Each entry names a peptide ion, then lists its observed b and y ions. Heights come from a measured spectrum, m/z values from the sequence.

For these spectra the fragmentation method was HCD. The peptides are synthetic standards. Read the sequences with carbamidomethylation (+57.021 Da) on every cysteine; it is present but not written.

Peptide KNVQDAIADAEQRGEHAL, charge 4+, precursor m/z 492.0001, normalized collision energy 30
<peaks>
#1 Ion at 132.102, int. 22 = y1
#2 Ion at 203.139, int. 3 = y2
#3 Ion at 235.640, int. 2 = b4++
#4 Ion at 293.153, int. 6 = b5++
#5 Ion at 328.672, int. 5 = b6++
#6 Ion at 340.198, int. 4 = y3
#7 Ion at 342.214, int. 4 = b3
#8 Ion at 399.527, int. 3 = y11+++
#9 Ion at 405.714, int. 3 = y7++
#10 Ion at 469.241, int. 2 = y4
#11 Ion at 505.754, int. 20 = y9++
#12 Ion at 563.268, int. 32 = y10++
#13 Ion at 574.952, int. 3 = y16+++
#14 Ion at 578.286, int. 6 = b11++
#15 Ion at 585.299, int. 30 = b5
#16 Ion at 598.786, int. 100 = y11++
#17 Ion at 655.328, int. 23 = y12++
#18 Ion at 656.336, int. 51 = b6
#19 Ion at 682.363, int. 2 = y6
#20 Ion at 748.876, int. 2 = b14++
#21 Ion at 769.420, int. 7 = b7
</peaks>

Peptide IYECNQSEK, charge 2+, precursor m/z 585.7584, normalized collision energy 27
<peaks>
#1 Ion at 147.113, int. 10 = y1
#2 Ion at 276.155, int. 2 = y2
#3 Ion at 277.155, int. 34 = b2
#4 Ion at 363.187, int. 9 = y3
#5 Ion at 406.197, int. 7 = b3
#6 Ion at 447.685, int. 5 = y7++
#7 Ion at 529.216, int. 28 = y8++
#8 Ion at 605.289, int. 8 = y5
#9 Ion at 765.320, int. 32 = y6
#10 Ion at 894.362, int. 100 = y7
#11 Ion at 895.361, int. 16 = b7
#12 Ion at 1057.426, int. 40 = y8
</peaks>

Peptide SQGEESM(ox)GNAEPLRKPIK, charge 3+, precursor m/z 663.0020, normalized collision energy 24
<peaks>
#1 Ion at 147.113, int. 2 = y1
#2 Ion at 216.098, int. 42 = b2
#3 Ion at 273.119, int. 4 = b3
#4 Ion at 402.162, int. 4 = b4
#5 Ion at 426.295, int. 2 = y7++
#6 Ion at 531.205, int. 1 = b5
#7 Ion at 611.867, int. 2 = y11++
#8 Ion at 685.385, int. 4 = y12++
#9 Ion at 728.901, int. 12 = y13++
#10 Ion at 793.422, int. 17 = y14++
#11 Ion at 851.583, int. 2 = y7
#12 Ion at 857.943, int. 7 = y15++
#13 Ion at 886.454, int. 100 = y16++
</peaks>

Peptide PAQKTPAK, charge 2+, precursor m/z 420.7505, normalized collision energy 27
<peaks>
#1 Ion at 147.113, int. 16 = y1
#2 Ion at 169.097, int. 52 = b2
#3 Ion at 372.224, int. 2 = y7++
#4 Ion at 526.298, int. 3 = b5
#5 Ion at 672.404, int. 100 = y6
#6 Ion at 694.388, int. 2 = b7
#7 Ion at 743.441, int. 81 = y7
</peaks>

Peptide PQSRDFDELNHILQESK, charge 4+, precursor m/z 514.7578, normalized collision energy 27
<peaks>
#1 Ion at 147.113, int. 47 = y1
#2 Ion at 226.119, int. 18 = b2
#3 Ion at 234.145, int. 26 = y2
#4 Ion at 292.643, int. 7 = b5++
#5 Ion at 359.211, int. 7 = y6++
#6 Ion at 423.691, int. 9 = b7++
#7 Ion at 427.740, int. 15 = y7++
#8 Ion at 447.206, int. 68 = b11+++
#9 Ion at 469.252, int. 4 = b4
#10 Ion at 484.762, int. 6 = y8++
#11 Ion at 484.900, int. 34 = b12+++
#12 Ion at 488.212, int. 14 = b8++
#13 Ion at 491.246, int. 20 = y4
#14 Ion at 522.595, int. 16 = b13+++
#15 Ion at 541.304, int. 7 = y9++
#16 Ion at 544.754, int. 12 = b9++
#17 Ion at 565.281, int. 16 = b14+++
#18 Ion at 601.775, int. 37 = b10++
#19 Ion at 604.330, int. 100 = y5
#20 Ion at 608.295, int. 19 = b15+++
#21 Ion at 610.971, int. 45 = y15+++
#22 Ion at 653.657, int. 59 = y16+++
#23 Ion at 663.338, int. 12 = y11++
#24 Ion at 670.305, int. 56 = b11++
#25 Ion at 717.414, int. 31 = y6
#26 Ion at 736.873, int. 5 = y12++
#27 Ion at 783.389, int. 8 = b13++
#28 Ion at 847.418, int. 11 = b14++
#29 Ion at 854.473, int. 6 = y7
#30 Ion at 1202.544, int. 11 = b10
</peaks>

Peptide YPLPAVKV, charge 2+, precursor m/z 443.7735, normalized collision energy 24
<peaks>
#1 Ion at 118.086, int. 6 = y1
#2 Ion at 246.181, int. 12 = y2
#3 Ion at 257.173, int. 7 = y5++
#4 Ion at 261.123, int. 35 = b2
#5 Ion at 313.715, int. 11 = y6++
#6 Ion at 345.250, int. 4 = y3
#7 Ion at 362.242, int. 75 = y7++
#8 Ion at 374.207, int. 28 = b3
#9 Ion at 385.234, int. 2 = b7++
#10 Ion at 416.287, int. 3 = y4
#11 Ion at 513.340, int. 100 = y5
#12 Ion at 542.297, int. 3 = b5
#13 Ion at 626.424, int. 40 = y6
#14 Ion at 641.366, int. 21 = b6
#15 Ion at 723.476, int. 37 = y7
#16 Ion at 769.461, int. 7 = b7
</peaks>

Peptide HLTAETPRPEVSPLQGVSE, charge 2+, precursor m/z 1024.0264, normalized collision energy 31
<peaks>
#1 Ion at 148.060, int. 2 = y1
#2 Ion at 235.092, int. 15 = y2
#3 Ion at 251.150, int. 100 = b2
#4 Ion at 352.198, int. 11 = b3
#5 Ion at 391.182, int. 2 = y4
#6 Ion at 423.235, int. 5 = b4
#7 Ion at 519.241, int. 6 = y5
#8 Ion at 552.278, int. 13 = b5
#9 Ion at 653.325, int. 9 = b6
#10 Ion at 659.841, int. 4 = b12++
#11 Ion at 708.367, int. 2 = b13++
#12 Ion at 729.378, int. 8 = y7
#13 Ion at 764.910, int. 5 = b14++
#14 Ion at 816.410, int. 3 = y8
#15 Ion at 828.939, int. 16 = b15++
#16 Ion at 857.450, int. 26 = b16++
#17 Ion at 906.479, int. 3 = b8
#18 Ion at 906.984, int. 16 = b17++
#19 Ion at 950.500, int. 5 = b18++
#20 Ion at 1132.575, int. 5 = b10
#21 Ion at 1231.643, int. 6 = b11
#22 Ion at 1318.675, int. 11 = b12
#23 Ion at 1394.727, int. 15 = y13
#24 Ion at 1495.775, int. 9 = y14
#25 Ion at 1528.812, int. 7 = b14
#26 Ion at 1624.818, int. 4 = y15
#27 Ion at 1656.870, int. 3 = b15
#28 Ion at 1695.855, int. 8 = y16
#29 Ion at 1713.892, int. 1 = b16
#30 Ion at 1796.902, int. 23 = y17
</peaks>

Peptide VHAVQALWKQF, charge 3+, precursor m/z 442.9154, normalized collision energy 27
<peaks>
#1 Ion at 166.086, int. 100 = y1
#2 Ion at 237.135, int. 13 = b2
#3 Ion at 268.153, int. 12 = b5++
#4 Ion at 294.145, int. 13 = y2
#5 Ion at 303.672, int. 4 = b6++
#6 Ion at 304.663, int. 4 = y4++
#7 Ion at 308.172, int. 14 = b3
#8 Ion at 361.205, int. 4 = y5++
#9 Ion at 407.240, int. 13 = b4
#10 Ion at 422.240, int. 20 = y3
#11 Ion at 535.299, int. 23 = b5
#12 Ion at 606.336, int. 59 = b6
#13 Ion at 608.319, int. 42 = y4
#14 Ion at 719.420, int. 5 = b7
#15 Ion at 721.403, int. 12 = y5
#16 Ion at 792.440, int. 4 = y6
</peaks>

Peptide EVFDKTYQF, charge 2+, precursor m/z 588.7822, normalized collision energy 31
<peaks>
#1 Ion at 166.086, int. 100 = y1
#2 Ion at 229.118, int. 45 = b2
#3 Ion at 294.145, int. 19 = y2
#4 Ion at 457.208, int. 6 = y3
#5 Ion at 491.214, int. 7 = b4
#6 Ion at 686.351, int. 21 = y5
#7 Ion at 720.356, int. 12 = b6
#8 Ion at 801.378, int. 42 = y6
#9 Ion at 883.420, int. 9 = b7
#10 Ion at 948.446, int. 75 = y7
</peaks>

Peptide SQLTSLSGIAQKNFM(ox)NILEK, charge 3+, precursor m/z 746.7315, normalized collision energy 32
<peaks>
#1 Ion at 147.113, int. 8 = y1
#2 Ion at 216.098, int. 100 = b2
#3 Ion at 276.155, int. 9 = y2
#4 Ion at 329.182, int. 20 = b3
#5 Ion at 389.239, int. 12 = y3
#6 Ion at 430.230, int. 2 = b4
#7 Ion at 502.324, int. 1 = y4
#8 Ion at 576.808, int. 1 = y9++
#9 Ion at 616.366, int. 2 = y5
#10 Ion at 630.346, int. 1 = b6
#11 Ion at 676.356, int. 2 = y11++
#12 Ion at 738.396, int. 1 = b14++
#13 Ion at 761.408, int. 9 = y13++
#14 Ion at 763.402, int. 2 = y6
#15 Ion at 804.924, int. 18 = y14++
#16 Ion at 861.466, int. 10 = y15++
#17 Ion at 904.982, int. 19 = y16++
#18 Ion at 910.470, int. 4 = y7
#19 Ion at 955.506, int. 34 = y17++
#20 Ion at 1012.048, int. 39 = y18++
#21 Ion at 1024.513, int. 8 = y8
#22 Ion at 1152.608, int. 5 = y9
#23 Ion at 1280.667, int. 2 = y10
#24 Ion at 1351.704, int. 5 = y11
</peaks>

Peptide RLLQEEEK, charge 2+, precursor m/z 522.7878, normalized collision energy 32
<peaks>
#1 Ion at 147.113, int. 70 = y1
#2 Ion at 270.192, int. 6 = b2
#3 Ion at 276.155, int. 34 = y2
#4 Ion at 383.277, int. 23 = b3
#5 Ion at 385.214, int. 4 = b6++
#6 Ion at 405.198, int. 16 = y3
#7 Ion at 511.335, int. 26 = b4
#8 Ion at 640.378, int. 48 = b5
#9 Ion at 662.299, int. 6 = y5
#10 Ion at 769.420, int. 100 = b6
#11 Ion at 888.467, int. 5 = y7
#12 Ion at 898.463, int. 98 = b7
</peaks>

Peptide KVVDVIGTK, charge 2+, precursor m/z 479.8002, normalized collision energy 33
<peaks>
#1 Ion at 147.113, int. 37 = y1
#2 Ion at 228.171, int. 8 = b2
#3 Ion at 248.160, int. 14 = y2
#4 Ion at 305.182, int. 46 = y3
#5 Ion at 327.239, int. 4 = b3
#6 Ion at 418.266, int. 27 = y4
#7 Ion at 442.266, int. 5 = b4
#8 Ion at 517.334, int. 23 = y5
#9 Ion at 541.334, int. 8 = b5
#10 Ion at 632.361, int. 28 = y6
#11 Ion at 654.419, int. 4 = b6
#12 Ion at 711.440, int. 2 = b7
#13 Ion at 731.430, int. 100 = y7
#14 Ion at 812.488, int. 8 = b8
#15 Ion at 830.498, int. 50 = y8
</peaks>